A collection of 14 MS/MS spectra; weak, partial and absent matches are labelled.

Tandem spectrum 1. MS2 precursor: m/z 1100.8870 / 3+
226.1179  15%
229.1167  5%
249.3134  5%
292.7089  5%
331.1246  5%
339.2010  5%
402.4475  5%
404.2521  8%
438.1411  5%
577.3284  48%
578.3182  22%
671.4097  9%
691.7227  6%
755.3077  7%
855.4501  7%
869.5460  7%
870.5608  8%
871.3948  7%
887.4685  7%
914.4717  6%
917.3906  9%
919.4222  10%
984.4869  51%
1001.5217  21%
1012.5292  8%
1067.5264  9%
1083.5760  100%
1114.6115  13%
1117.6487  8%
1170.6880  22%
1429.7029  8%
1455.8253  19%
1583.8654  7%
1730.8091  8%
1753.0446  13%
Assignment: IDEREDLIVPDFEEGLEWLNTDGPLSLGK picked at isotope +1 0.90
Mods: none; Explained intensity: 44%
Peak assignments: 404.2521: y4, 671.4097: y7, 887.4685: y9, 1001.5217: y10, 1114.6115: y11, 229.1167: b2, 984.4869: b8, 1083.5760: b9, 331.1246: NTD internal

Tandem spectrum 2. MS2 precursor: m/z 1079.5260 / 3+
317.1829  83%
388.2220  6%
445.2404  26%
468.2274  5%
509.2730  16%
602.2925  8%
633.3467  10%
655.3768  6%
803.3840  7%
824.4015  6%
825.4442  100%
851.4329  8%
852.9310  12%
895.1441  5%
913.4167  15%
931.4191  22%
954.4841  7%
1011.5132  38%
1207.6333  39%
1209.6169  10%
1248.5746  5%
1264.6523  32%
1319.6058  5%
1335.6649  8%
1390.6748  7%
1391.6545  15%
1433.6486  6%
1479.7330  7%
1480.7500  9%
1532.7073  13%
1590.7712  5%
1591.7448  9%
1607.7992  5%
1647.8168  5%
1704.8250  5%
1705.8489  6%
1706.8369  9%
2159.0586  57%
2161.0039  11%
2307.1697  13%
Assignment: GTQGAAGPSGFP[Oxidation]GFAGGVGPAGSAGPVGEP[Oxidation]GPIGAP[Oxidation]GK 0.40 or another sequence or form 0.60
Peak assignments: 317.1829: y3, 388.2220: y4, 445.2404: y5, 655.3768: y7, 825.4442: y9, 954.4841: y10, 1011.5132: y11, 1207.6333: y13, 1264.6523: y14, 1335.6649: y15, 1479.7330: y17, 1647.8168: y19, 1704.8250: y20, 852.9310: y20^2+, 931.4191: b11, 1248.5746: b14, 1319.6058: b15, 1433.6486: b17, 1532.7073: b18, 468.2274: b6-18, 913.4167: b11-18, 509.2730: P[Oxidation]GPIGA internal

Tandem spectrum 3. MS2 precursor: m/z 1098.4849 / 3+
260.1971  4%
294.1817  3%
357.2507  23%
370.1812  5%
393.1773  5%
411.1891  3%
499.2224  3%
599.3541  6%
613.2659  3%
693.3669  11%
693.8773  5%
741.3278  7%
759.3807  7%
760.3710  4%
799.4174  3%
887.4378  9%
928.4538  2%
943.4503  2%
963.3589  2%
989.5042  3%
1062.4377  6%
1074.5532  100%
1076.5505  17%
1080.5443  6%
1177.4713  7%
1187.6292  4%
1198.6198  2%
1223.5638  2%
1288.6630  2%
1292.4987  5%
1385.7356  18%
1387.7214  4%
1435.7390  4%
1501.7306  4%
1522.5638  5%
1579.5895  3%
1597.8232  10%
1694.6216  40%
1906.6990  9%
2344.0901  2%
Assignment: SSEEDSRGDVDDTEGDPDPTLPC[Carbamidomethyl]TEDVILK picked at isotope +2 0.90
Mods: carbamidomethylation on C23; Explained intensity: 64%
Peak assignments: 260.1971: y2, 1074.5532: y9, 1187.6292: y10, 1288.6630: y11, 1385.7356: y12, 693.3669: y12^2+, 1597.8232: y14, 799.4174: y14^2+, 963.3589: b9, 1062.4377: b10, 1177.4713: b11, 1292.4987: b12, 1522.5638: b14, 1579.5895: b15, 1694.6216: b16, 1906.6990: b18, 411.1891: PDPT internal

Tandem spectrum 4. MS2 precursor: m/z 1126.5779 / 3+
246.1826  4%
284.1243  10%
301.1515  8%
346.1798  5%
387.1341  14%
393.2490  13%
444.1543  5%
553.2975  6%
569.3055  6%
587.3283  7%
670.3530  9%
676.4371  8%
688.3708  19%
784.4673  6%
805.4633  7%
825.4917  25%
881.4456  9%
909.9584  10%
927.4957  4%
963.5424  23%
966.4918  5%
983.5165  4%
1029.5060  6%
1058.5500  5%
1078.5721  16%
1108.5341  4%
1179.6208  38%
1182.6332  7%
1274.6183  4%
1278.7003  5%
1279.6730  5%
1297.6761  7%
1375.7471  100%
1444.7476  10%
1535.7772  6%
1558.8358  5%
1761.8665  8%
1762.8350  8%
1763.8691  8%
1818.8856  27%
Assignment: GLPFTATPQDVLGFLGPEC[Carbamidomethyl]PVTDGTEGLLFVK picked at isotope +2 0.90
Mods: carbamidomethylation on C19; Explained intensity: 77%
Peak assignments: 246.1826: y2, 393.2490: y3, 676.4371: y6, 963.5424: y9, 1078.5721: y10, 1179.6208: y11, 1278.7003: y12, 1375.7471: y13, 1535.7772: y14, 1761.8665: y16, 881.4456: y16^2+, 1818.8856: y17, 909.9584: y17^2+, 966.4918: y18^2+, 587.3283: b6, 688.3708: b7, 1297.6761: b13, 1444.7476: b14, 569.3055: b6-18, 670.3530: b7-18, 1279.6730: b13-18, 284.1243: GPE internal, 387.1341: PEC[Carbamidomethyl] internal, 444.1543: GPEC[Carbamidomethyl] internal, 553.2975: PQDVL internal

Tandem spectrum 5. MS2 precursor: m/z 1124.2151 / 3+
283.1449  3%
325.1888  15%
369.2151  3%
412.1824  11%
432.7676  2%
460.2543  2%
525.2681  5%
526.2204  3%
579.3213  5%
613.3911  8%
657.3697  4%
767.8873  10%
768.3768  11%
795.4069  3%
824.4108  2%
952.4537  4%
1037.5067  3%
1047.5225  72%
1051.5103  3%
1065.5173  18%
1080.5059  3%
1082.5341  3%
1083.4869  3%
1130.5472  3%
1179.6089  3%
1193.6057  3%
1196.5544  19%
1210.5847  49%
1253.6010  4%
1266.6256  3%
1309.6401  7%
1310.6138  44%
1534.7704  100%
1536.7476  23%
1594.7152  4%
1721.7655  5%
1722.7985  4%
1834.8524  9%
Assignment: GVAEETVHELMNPDAQLPQVYPNAADLYQR picked at isotope +2 0.90
Mods: none; Explained intensity: 78%
Peak assignments: 579.3213: y4, 1047.5225: y9, 1210.5847: y10, 1309.6401: y11, 1534.7704: y13, 767.8873: y13^2+, 952.4537: b9, 1065.5173: b10, 1196.5544: b11, 1310.6138: b12, 1721.7655: b16, 1834.8524: b17, 325.1888: PQV internal, 412.1824: PDAQ internal, 525.2681: PDAQL internal

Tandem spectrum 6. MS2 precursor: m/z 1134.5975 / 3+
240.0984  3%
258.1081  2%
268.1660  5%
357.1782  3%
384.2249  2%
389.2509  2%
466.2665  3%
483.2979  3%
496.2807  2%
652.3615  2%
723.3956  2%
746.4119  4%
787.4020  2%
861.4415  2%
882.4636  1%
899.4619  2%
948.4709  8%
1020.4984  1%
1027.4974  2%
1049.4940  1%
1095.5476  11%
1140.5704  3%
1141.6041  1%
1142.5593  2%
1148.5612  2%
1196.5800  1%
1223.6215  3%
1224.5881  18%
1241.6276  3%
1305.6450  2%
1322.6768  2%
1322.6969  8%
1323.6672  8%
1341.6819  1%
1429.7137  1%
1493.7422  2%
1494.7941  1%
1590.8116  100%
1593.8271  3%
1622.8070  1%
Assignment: VNLGVSVDDGALTVVEQIPGLVEFSDQTQTLR picked at isotope +2 0.99
Mods: none; Explained intensity: 90%
Peak assignments: 389.2509: y3, 746.4119: y6, 861.4415: y7, 948.4709: y8, 1095.5476: y9, 1224.5881: y10, 1323.6672: y11, 1493.7422: y13, 1590.8116: y14, 1593.8271: y30^2+, 384.2249: b4, 483.2979: b5, 899.4619: b9, 1027.4974: b11, 1140.5704: b12, 1241.6276: b13, 1305.6450: y11-18, 787.4020: y14-17^2+, 466.2665: b5-17, 652.3615: b7-17, 1223.6215: b13-18, 1322.6969: b14-18, 240.0984: EQ-18 internal, 258.1081: EQ internal, 268.1660: IPG internal, 357.1782: VEQ internal

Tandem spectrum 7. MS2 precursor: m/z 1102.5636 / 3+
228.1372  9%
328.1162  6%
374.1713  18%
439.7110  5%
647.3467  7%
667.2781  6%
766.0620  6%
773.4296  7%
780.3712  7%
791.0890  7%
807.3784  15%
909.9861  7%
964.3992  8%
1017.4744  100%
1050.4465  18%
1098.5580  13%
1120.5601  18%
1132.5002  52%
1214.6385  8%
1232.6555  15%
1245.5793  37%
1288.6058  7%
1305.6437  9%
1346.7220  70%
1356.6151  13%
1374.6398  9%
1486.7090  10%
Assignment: LLRPGASYFNLNPFEVLQIDPDATDEELK picked at isotope +1 0.90
Mods: none; Explained intensity: 69%
Peak assignments: 1017.4744: y9, 1132.5002: y10, 1245.5793: y11, 1486.7090: y13, 1305.6437: y22^2+, 1232.6555: b11, 1346.7220: b12, 909.9861: b16^2+, 1356.6151: y12-17, 328.1162: DPD internal, 374.1713: PFE internal

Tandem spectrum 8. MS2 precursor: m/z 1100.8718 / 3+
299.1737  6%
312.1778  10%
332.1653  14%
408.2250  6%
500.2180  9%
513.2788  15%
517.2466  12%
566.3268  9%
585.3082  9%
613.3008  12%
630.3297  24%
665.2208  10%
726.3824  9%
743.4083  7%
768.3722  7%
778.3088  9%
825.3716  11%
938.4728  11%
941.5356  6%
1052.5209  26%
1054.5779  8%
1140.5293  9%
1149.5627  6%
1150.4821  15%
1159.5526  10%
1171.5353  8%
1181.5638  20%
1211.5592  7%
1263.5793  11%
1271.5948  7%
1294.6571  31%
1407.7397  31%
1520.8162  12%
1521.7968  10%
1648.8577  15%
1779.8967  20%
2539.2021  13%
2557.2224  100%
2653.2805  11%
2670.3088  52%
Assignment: ALM[Oxidation]ANILPYC[Carbamidomethyl]DEIMQLLLENLGNENVHR picked at isotope +1 0.90
Mods: oxidation on M3 and carbamidomethylation on C10; Explained intensity: 79%
Peak assignments: 312.1778: y2, 768.3722: y6, 938.4728: y8, 1052.5209: y9, 1181.5638: y10, 1294.6571: y11, 1407.7397: y12, 1520.8162: y13, 1648.8577: y14, 1779.8967: y15, 2557.2224: y21, 2670.3088: y22, 332.1653: b3, 517.2466: b5, 630.3297: b6, 743.4083: b7, 1140.5293: y19-17^2+, 2539.2021: y21-18, 2653.2805: y22-17, 500.2180: b5-17, 566.3268: b6-64, 613.3008: b6-17, 726.3824: b7-17, 299.1737: ANI internal, 665.2208: PYC[Carbamidomethyl]DE internal, 778.3088: PYC[Carbamidomethyl]DEI internal

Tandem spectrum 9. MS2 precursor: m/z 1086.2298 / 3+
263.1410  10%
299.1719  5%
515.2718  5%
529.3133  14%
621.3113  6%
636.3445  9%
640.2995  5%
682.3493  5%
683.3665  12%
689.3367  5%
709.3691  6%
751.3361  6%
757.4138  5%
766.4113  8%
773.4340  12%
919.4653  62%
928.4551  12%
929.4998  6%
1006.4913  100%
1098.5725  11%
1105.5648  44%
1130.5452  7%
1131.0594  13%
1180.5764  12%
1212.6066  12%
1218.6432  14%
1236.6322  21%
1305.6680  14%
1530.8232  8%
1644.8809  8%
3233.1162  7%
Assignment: LRPLSYPQTDVFLIC[Carbamidomethyl]FSLVSPASFENVR picked at isotope +1 0.50 or LRPLSYPQ[Deamidated]TDVFLIC[Carbamidomethyl]FSLVSPASFENVR 0.30 or another sequence or form 0.20
The extra dalton could be deamidation or an isotope peak.
Peak assignments under the best match: 919.4653: y8, 1006.4913: y9, 1105.5648: y10, 1218.6432: y11, 1305.6680: y12, 709.3691: b12^2+, 1530.8232: b13, 757.4138: b13-17^2+

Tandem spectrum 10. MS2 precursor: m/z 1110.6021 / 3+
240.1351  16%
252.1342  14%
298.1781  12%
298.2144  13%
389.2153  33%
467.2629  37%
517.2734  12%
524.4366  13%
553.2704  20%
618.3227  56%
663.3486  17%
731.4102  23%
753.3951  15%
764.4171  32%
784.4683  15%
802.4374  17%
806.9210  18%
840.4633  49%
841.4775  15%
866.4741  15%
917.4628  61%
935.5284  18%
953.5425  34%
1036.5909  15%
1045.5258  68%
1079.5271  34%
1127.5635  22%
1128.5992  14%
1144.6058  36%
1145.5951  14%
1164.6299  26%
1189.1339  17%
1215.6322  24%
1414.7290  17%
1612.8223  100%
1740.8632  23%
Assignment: ALLAWLDGLPLSPAAVQPTAQAVQDALTQNQK picked at isotope +1 0.90
Mods: none; Explained intensity: 73%
Peak assignments: 389.2153: y3, 517.2734: y4, 618.3227: y5, 731.4102: y6, 802.4374: y7, 917.4628: y8, 1045.5258: y9, 1144.6058: y10, 1215.6322: y11, 1414.7290: y13, 1612.8223: y15, 806.9210: y15^2+, 1740.8632: y16, 298.2144: b3, 840.4633: b8, 953.5425: b9, 1127.5635: y10-17, 663.3486: y12-18^2+, 935.5284: b9-18, 240.1351: PAA internal, 298.1781: PLS internal, 467.2629: PAAVQ internal

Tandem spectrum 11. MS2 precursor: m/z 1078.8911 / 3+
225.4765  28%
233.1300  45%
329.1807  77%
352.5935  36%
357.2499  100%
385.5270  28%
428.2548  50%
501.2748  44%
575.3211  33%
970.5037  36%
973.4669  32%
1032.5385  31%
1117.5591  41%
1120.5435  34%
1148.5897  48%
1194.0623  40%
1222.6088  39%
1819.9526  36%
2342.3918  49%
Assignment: TVQVFQTADPYTPILSELIM[Oxidation]ENIEQPIK picked at isotope +1 0.50 or TVQVFQ[Deamidated]TADPYTPILSELIM[Oxidation]ENIEQPIK 0.10 or another sequence or form 0.40
The extra dalton could be deamidation or an isotope peak.
Peak assignments under the best match: 357.2499: y3, 970.5037: y8, 1117.5591: y9, 329.1807: b3, 428.2548: b4, 575.3211: b5, 973.4669: b9-17

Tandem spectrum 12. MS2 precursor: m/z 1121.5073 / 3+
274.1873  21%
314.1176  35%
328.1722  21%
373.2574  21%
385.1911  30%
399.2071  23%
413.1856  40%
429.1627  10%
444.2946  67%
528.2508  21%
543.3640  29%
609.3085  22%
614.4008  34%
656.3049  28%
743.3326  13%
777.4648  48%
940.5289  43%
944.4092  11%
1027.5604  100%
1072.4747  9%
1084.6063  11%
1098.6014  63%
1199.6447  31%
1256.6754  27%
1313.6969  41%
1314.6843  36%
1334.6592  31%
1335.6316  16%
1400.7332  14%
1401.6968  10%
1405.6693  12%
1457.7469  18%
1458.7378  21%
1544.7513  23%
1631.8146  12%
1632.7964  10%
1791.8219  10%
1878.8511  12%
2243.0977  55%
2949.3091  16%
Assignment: C[Pyro-carbamidomethyl]GLVPVMAEQSNSQSC[Carbamidomethyl]SSGSGGTASYYAVAVVR 0.70 or another sequence or form 0.30
Peak assignments: 274.1873: y2, 373.2574: y3, 444.2946: y4, 543.3640: y5, 614.4008: y6, 777.4648: y7, 940.5289: y8, 1027.5604: y9, 1098.6014: y10, 1199.6447: y11, 1256.6754: y12, 1313.6969: y13, 1400.7332: y14, 1457.7469: y15, 1631.8146: y17, 1791.8219: y18, 1878.8511: y19, 314.1176: b3, 413.1856: b4, 609.3085: b6, 385.1911: a4, 328.1722: PVM internal, 399.2071: PVMA internal, 528.2508: PVMAE internal, 656.3049: PVMAEQ internal, 1458.7378: y15 isotope

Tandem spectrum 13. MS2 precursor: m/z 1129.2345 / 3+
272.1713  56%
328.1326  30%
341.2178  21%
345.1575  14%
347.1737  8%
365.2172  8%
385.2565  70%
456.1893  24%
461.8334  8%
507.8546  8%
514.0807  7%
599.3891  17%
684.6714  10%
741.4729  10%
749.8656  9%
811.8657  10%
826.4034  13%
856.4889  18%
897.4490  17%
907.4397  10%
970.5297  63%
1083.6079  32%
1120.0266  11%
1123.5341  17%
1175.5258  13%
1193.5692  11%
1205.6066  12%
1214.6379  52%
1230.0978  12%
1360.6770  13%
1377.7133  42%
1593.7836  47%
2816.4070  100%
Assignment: AFQLDFYHTPLM[Oxidation]IGAAGSAYMINDAATILPR picked at isotope +1 0.80 or AFQLDFYHTP[Oxidation]LMIGAAGSAYMINDAATILPR picked at isotope +1 0.10
Too few site-determining ions to place the modification firmly.
Peak assignments under the best match: 272.1713: y2, 385.2565: y3, 599.3891: y5, 741.4729: y7, 856.4889: y8, 970.5297: y9, 1083.6079: y10, 1214.6379: y11, 1377.7133: y12, 347.1737: b3, 1123.5341: b9, 1593.7836: b13, 1360.6770: y12-17

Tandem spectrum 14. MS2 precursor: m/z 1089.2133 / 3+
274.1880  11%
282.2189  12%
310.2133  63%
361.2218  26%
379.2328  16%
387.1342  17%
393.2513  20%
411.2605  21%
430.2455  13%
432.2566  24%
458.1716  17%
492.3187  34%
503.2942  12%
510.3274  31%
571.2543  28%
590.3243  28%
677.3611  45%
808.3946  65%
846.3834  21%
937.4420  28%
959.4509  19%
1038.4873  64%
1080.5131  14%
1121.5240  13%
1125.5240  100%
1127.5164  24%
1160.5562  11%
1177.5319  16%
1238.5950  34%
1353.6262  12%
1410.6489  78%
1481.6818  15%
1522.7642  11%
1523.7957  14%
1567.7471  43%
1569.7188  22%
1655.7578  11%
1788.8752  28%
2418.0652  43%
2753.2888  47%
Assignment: SIPLVPELSLQNSQTSSAGDLSTEMSSAASVR picked at isotope +3 0.98
Mods: none; Explained intensity: 68%
Peak assignments: 274.1880: y2, 361.2218: y3, 432.2566: y4, 503.2942: y5, 590.3243: y6, 677.3611: y7, 808.3946: y8, 937.4420: y9, 1038.4873: y10, 1125.5240: y11, 1238.5950: y12, 1353.6262: y13, 1410.6489: y14, 1481.6818: y15, 1655.7578: y17, 2753.2888: y27, 411.2605: b4, 510.3274: b5, 1522.7642: y30-18^2+, 393.2513: b4-18, 492.3187: b5-18, 310.2133: PLV internal

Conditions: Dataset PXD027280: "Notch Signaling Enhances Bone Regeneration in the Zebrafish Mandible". The biological material was derived from Danio rerio. The enzyme used for digestion was trypsin. Acquired on Q Exactive HF. Peaks come from MaxQuant's processed lists, in which most multiply charged fragments are given as 1+.